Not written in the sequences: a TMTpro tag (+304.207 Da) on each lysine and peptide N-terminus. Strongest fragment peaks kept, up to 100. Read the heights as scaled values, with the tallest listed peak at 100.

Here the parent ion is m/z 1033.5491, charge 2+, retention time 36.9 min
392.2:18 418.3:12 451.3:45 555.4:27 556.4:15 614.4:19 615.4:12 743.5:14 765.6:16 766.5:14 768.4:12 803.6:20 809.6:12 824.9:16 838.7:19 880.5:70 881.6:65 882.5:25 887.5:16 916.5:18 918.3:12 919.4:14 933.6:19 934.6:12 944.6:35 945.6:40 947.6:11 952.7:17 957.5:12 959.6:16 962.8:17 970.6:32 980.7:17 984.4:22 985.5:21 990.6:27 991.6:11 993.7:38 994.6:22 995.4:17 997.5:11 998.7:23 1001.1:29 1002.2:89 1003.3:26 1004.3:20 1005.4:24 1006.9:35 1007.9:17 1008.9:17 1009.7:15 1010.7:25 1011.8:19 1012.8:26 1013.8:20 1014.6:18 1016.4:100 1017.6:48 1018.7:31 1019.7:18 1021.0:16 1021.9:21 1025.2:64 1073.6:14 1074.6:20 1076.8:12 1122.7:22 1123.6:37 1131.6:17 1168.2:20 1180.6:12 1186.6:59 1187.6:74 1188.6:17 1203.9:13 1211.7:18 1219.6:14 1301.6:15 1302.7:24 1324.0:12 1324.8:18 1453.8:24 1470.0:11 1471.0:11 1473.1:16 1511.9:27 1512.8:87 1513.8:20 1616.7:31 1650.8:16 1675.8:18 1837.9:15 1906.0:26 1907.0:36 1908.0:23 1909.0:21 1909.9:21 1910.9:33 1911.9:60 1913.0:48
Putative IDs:
1. SYPLDLEGGSEYK | 99%
Modified residues: only the fixed ones | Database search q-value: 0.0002 | Measured neutral mass: 2065.084 Da | Stretches of unproven order: P3-L4, G9-S10
Matched peaks: b5 880.5 | y8 1186.6 | y1 451.3 | b6 993.7 | y6 944.6 | y11 1511.9 | b2 555.4 | b7 1122.7 | b6 iso1 994.6 | y2 614.4 | b1 392.2 | b4 765.6 | y5 887.5 | y9 1301.6 | y7 1073.6 | y3 743.5

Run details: The biological material was derived from Homo sapiens. Sample details: strain: HEK293T; material: cultured cells; extract: AHA-labelled newly synthesized proteins, streptavidin enrichment. The digesting enzyme was trypsin. Fragmentation was carried out by CID, with Orbitrap Fusion Lumos as the instrument. Fragments were measured at unit resolution, so match them within 0.5 m/z.